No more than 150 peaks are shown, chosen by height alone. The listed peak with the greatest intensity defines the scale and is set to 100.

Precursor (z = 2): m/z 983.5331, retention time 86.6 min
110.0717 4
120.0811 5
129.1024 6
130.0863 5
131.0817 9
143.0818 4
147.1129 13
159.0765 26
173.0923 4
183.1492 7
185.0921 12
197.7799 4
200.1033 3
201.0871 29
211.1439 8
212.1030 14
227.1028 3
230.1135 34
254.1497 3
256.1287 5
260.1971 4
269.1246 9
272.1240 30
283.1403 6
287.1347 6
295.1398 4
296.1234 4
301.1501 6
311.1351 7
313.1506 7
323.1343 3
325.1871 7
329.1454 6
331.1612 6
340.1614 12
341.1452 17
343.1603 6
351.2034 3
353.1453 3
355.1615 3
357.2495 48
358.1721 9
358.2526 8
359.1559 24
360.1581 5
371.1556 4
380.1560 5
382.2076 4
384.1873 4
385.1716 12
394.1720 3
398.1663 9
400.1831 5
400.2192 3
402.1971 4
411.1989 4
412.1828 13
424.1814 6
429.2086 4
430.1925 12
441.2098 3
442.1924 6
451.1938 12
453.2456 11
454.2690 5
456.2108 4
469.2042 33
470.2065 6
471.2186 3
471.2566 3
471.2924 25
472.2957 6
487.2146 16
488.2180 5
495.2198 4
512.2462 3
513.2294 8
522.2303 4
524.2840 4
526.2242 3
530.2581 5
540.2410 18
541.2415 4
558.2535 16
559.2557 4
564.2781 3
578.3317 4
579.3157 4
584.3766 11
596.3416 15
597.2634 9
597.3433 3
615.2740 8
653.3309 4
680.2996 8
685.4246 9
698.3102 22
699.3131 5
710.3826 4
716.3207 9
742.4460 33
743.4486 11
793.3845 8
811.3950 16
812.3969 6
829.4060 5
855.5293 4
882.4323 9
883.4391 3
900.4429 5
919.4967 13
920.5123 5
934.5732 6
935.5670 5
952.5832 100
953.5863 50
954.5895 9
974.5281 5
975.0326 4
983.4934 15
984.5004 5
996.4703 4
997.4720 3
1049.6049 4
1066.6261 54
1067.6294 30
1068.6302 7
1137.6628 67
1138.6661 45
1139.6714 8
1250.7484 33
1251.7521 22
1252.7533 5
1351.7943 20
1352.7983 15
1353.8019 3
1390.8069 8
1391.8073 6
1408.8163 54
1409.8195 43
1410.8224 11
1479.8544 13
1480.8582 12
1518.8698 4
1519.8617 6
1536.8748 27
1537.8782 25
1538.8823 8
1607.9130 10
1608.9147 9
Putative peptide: SAAEAGAGTLANPLGTLNPLK
Chance of being right: 99%
Lower-ranked matches: -
Modifications: none | Monoisotopic mass: 1965.0531 Da | Precursor error: -0.7 ppm | Protein: Secretoglobin family 3A member 1 (SCGB3A1, Q96QR1) | Location: 38-58 | Protein's organism: Homo sapiens | Residues whose order the peaks leave open: S1-A2
Peak identities:
- y1, 147.1129
- y2, 260.1971
- y3, 357.2495
- y4, 471.2924
- y5, 584.3766
- y6, 685.4246
- y7, 742.4460
- y8, 855.5293
- y9, 952.5832
- y10, 1066.6261
- y11, 1137.6628
- y12, 1250.7484
- y13, 1351.7943
- y14, 1408.8163
- y15, 1479.8544
- y16, 1536.8748
- y17, 1607.9130
- b2, 159.0765
- b3, 230.1135
- b4, 359.1559
- b5, 430.1925
- b6, 487.2146
- b7, 558.2535
- b8, 615.2740
- b9, 716.3207
- b10, 829.4060
- b11, 900.4429
- y1-18, 129.1024
- y1-17, 130.0863
- y4-17, 454.2690
- y9-18, 934.5732
- y10-17, 1049.6049
- y14-18, 1390.8069
- y16-18, 1518.8698
- y16-17, 1519.8617
- b3-18, 212.1030
- b4-18, 341.1452
- b5-18, 412.1828
- b6-18, 469.2042
- b7-18, 540.2410
- b8-18, 597.2634
- b9-18, 698.3102
- b10-18, 811.3950
- b11-18, 882.4323
- b12-18, 996.4703
- a2, 131.0817
- a4, 331.1612
- a5, 402.1971
- a7, 530.2581
- p-18^2, 974.5281
- int. AA, 143.0818
- int. AE-28, 173.0923
- int. PL-28, 183.1492
- int. AGA, 200.1033
- int. AE, 201.0871
- int. PL, 211.1439
- int. AAE, 272.1240
- int. ANP, 283.1403
- int. GAGT, 287.1347
- int. NPL, 325.1871
- int. AEAG, 329.1454
- int. AAEA, 343.1603
- int. NPLG, 382.2076
- int. TLAN, 400.2192
- int. PLGTLN, 596.3416
- y3 13C, 358.2526
- b4 13C, 360.1581
- b6-18 13C, 470.2065
- y4 13C, 472.2957
- b6 13C, 488.2180
- b7-18 13C, 541.2415
- b7 13C, 559.2557
- int. PLGTLN 13C, 597.3433
- b9-18 13C, 699.3131
- y7 13C, 743.4486
- b10-18 13C, 812.3969
- b11-18 13C, 883.4391
- y9 13C, 953.5863
- y9 13C2, 954.5895
- p-18^2 13C, 975.0326
- b12-18 13C, 997.4720
- y10 13C, 1067.6294
- y10 13C2, 1068.6302
- y11 13C, 1138.6661
- y11 13C2, 1139.6714
- y12 13C, 1251.7521
- y12 13C2, 1252.7533
- y13 13C, 1352.7983
- y13 13C2, 1353.8019
- y14-18 13C, 1391.8073
- y14 13C, 1409.8195
- y14 13C2, 1410.8224
- y15 13C, 1480.8582
- y16 13C, 1537.8782
- y16 13C2, 1538.8823
- y17 13C, 1608.9147

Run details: Organism(s): Homo sapiens. Recorded for this sample: material: saliva; clinical group: healthy; fraction: 4. How were the ions fragmented? By HCD.